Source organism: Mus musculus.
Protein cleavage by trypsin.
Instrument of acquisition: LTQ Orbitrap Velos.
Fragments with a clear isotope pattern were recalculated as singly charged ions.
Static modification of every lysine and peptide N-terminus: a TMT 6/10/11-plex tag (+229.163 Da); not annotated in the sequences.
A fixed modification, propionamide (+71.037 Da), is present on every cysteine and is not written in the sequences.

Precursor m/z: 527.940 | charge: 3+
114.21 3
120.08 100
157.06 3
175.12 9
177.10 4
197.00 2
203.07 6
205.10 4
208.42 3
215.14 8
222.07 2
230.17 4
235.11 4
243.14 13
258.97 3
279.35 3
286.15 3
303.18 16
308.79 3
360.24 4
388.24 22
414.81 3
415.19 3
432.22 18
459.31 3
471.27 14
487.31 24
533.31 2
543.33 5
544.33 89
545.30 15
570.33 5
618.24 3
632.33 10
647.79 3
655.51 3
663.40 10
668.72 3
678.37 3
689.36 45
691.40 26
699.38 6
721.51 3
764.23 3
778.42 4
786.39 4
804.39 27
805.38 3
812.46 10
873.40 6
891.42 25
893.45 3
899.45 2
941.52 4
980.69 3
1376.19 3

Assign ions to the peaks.
imm F = 120.08, y1 = 175.12, internal GF-CO = 177.10, internal SN[Deamidated] = 203.07, internal GF = 205.10, internal LE-CO = 215.14, tag ion = 230.17, internal LE = 243.14, y2-NH3 = 286.15, y2 = 303.18, a2 = 360.24, b2 = 388.24, y3-NH3 = 415.19, y3 = 432.22, a3 = 459.31, b3 = 487.31, b4 = 544.33, y4 = 545.30, y5 = 632.33, a5 = 663.40, y6 = 689.36, b5 = 691.40, y7 = 804.39, y8 = 891.42

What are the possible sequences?
SAVGFSN[Deamidated]GSLEQR - very high, 99%

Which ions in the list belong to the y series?
y1, y2, y3, y4, y5, y6, y7 and y8.

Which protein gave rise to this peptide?
G-protein coupled receptor family C group 5 member B (Gprc5b, Q923Z0), residues 347 to 359.

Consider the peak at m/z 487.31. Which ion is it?
Peak m/z 487.31 -> b3: the first 3 residues (SAV), charge 1+.